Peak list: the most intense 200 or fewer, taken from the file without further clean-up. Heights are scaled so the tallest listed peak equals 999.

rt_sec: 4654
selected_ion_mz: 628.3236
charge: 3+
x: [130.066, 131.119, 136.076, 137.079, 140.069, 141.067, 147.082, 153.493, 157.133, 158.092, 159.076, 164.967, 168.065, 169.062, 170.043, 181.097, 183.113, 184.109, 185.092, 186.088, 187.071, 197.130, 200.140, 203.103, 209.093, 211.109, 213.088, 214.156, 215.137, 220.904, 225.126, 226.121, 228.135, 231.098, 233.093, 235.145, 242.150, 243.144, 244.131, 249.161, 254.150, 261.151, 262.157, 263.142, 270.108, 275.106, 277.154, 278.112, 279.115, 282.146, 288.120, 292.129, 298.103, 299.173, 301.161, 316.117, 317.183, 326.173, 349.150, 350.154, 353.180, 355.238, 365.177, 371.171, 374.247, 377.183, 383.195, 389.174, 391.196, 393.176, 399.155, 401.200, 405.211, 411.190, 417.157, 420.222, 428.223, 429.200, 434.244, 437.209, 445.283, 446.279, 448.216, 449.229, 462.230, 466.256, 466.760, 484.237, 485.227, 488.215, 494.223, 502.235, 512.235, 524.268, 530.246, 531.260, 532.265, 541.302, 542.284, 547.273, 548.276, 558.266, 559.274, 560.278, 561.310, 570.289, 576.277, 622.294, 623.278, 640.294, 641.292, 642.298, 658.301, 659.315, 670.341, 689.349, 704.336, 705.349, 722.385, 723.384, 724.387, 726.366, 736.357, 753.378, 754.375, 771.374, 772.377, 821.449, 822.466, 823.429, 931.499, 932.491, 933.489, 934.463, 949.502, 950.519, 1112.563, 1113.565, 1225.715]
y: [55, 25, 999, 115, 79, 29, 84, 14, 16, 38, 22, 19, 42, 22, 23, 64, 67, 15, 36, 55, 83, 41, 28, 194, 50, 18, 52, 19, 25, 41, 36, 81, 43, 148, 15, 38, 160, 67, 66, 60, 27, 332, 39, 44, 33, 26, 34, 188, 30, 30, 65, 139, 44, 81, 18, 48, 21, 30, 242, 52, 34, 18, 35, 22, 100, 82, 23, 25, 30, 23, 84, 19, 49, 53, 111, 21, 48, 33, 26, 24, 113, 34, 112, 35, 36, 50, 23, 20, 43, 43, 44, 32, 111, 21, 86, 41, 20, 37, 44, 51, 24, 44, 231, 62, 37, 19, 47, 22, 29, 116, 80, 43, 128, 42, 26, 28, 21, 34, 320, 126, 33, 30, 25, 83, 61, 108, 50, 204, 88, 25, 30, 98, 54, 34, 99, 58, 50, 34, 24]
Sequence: TEGELQLYQVYNAINK
Probability correct: 99%
Intensity explained: 68%
Bond coverage: 12 of 15
Protein: Pyruvate oxidase (spxB, Q54970)
Location: 361-376
Taxon: Streptococcus pneumoniae
Observed mass: 1881.949 Da
Stretches of unproven order: T1-E2, Y11-N12, N15-K16
Assignments:
  261.151 y2
  374.247 y3
  445.283 y4
  722.385 y6
  821.449 y7
  949.502 y8
  1112.563 y9
  231.098 b2
  288.120 b3
  417.157 b4
  530.246 b5
  658.301 b6
  771.374 b7
  934.463 b8
  243.144 y2-H2O
  244.131 y2-NH3
  542.284 y5-NH3
  705.349 y6-NH3
  353.180 y6-NH3 2+
  932.491 y8-NH3
  213.088 b2-H2O
  270.108 b3-H2O
  399.155 b4-H2O
  512.235 b5-H2O
  640.294 b6-H2O
  753.378 b7-H2O
  203.103 a2
  158.092 internal-NA-CO
  159.076 internal-EG-CO
  169.062 internal-EG-H2O
  186.088 internal-NA
  187.071 internal-EG
  200.140 internal-QV-CO
  214.156 internal-LQ-CO
  228.135 internal-QV
  242.150 internal-LQ
  249.161 internal-LY-CO
  277.154 internal-LY
  278.112 internal-YN
  292.129 internal-YQ
  299.173 internal-NAI
  349.150 internal-YNA
  377.183 internal-VYN
  391.196 internal-YQV
  405.211 internal-QLY
  429.200 internal-EGEL
  448.216 internal-VYNA
  462.230 internal-YNAI
  136.076 immonium Y
  137.079 immonium Y M+1
  262.157 y2 M+1
  279.115 internal-YN M+1
  350.154 internal-YNA M+1
  641.292 b6-H2O M+1
  642.298 b6-H2O M+2
  723.384 y6 M+1
  724.387 y6 M+2
  754.375 b7-H2O M+1
  772.377 b7 M+1
  933.489 y8-NH3 M+1
  1113.565 y9 M+1

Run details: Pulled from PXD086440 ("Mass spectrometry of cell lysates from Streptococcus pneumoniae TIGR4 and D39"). Species in the dataset: Streptococcus pneumoniae TIGR4 and Streptococcus pneumoniae D39. Sample conditions: strain: TIGR4; genotype: wild type; material: cell lysate; extract: size-exclusion fractions 4-5, >10 kDa, SDS-PAGE band. The digesting enzyme was trypsin. Spectrometer: Q Exactive HF.